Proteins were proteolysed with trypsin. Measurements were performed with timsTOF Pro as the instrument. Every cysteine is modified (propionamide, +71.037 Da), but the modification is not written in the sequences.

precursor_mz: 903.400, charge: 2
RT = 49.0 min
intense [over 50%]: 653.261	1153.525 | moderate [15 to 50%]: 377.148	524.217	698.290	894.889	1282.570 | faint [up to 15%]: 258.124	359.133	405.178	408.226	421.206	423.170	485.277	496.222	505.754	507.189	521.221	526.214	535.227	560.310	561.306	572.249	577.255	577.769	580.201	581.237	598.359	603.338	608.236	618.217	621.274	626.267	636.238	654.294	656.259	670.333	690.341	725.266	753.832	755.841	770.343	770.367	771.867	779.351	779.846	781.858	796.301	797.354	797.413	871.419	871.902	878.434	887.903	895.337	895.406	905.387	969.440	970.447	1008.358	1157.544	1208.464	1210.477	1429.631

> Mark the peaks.
535.227 → y4
698.290 → y5
797.354 → y6
969.440 → y8
1153.525 → y10
1282.570 → y11
1429.631 → y12
779.351 → y13^2
377.148 → b3
524.217 → b4
653.261 → b5
770.343 → y13-H2O^2
359.133 → b3-H2O
507.189 → b4-NH3
636.238 → b5-NH3
496.222 → a4
894.889 → p-NH3^2
405.178 → internal QFE
423.170 → internal M(ox)QF
779.846 → y13^2 isotope

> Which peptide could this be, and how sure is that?
TM(ox)QFEPSTAVYDACR - confident, 99%

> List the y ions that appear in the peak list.
y4, y5, y6, y8, y10, y11, y12 and y13.